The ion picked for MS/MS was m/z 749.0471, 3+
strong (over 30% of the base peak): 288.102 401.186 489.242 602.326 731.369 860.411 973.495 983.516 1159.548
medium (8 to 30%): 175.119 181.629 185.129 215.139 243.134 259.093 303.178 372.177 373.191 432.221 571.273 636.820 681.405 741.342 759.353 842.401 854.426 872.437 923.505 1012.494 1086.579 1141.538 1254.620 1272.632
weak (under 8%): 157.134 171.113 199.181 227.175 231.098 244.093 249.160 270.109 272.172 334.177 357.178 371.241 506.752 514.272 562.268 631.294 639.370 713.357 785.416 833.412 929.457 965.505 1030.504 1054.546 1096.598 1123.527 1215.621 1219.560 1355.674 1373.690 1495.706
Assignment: IATETDQIGTEIIEELGEQR
Chance of being right: 0.99
Could also be: none close
PTMs: none; Error: +3.3 ppm; Explained intensity: 67%; Observed mass: 2244.119 Da; Stretches of unproven order: I1-A2, T3-D6
Assignments:
175.119	y1
303.178	y2
432.221	y3
489.242	y4
602.326	y5
731.369	y6
860.411	y7
973.495	y8
1086.579	y9
1215.621	y10
1373.690	y12
185.129	b2
631.294	b6
759.353	b7
872.437	b8
929.457	b9
1030.504	b10
1159.548	b11
1272.632	b12
713.357	y6-H2O
842.401	y7-H2O
1355.674	y12-H2O
741.342	b7-H2O
854.426	b8-H2O
1012.494	b10-H2O
1141.538	b11-H2O
1254.620	b12-H2O
157.134	a2
199.181	internal-II-CO
215.139	internal-EI-CO
227.175	internal-II
231.098	internal-TE
243.134	internal-EI
244.093	internal-DQ
259.093	internal-EE
357.178	internal-DQI
372.177	internal-IEE
Probable co-eluting peptide: AVYLGELPHDQDVVEYIMNQPNVVPR, charge 4, m/z 749.63; its peaks: b2 171.113, y2 272.172, b3 334.177, y3 371.241, y6 681.405, y8 923.505, y9 1054.546

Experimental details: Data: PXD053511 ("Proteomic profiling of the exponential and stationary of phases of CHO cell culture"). Sample from Cricetulus griseus. The proteins had been digested by trypsin. Spectra were acquired by HCD fragmentation; the instrument was Orbitrap Eclipse.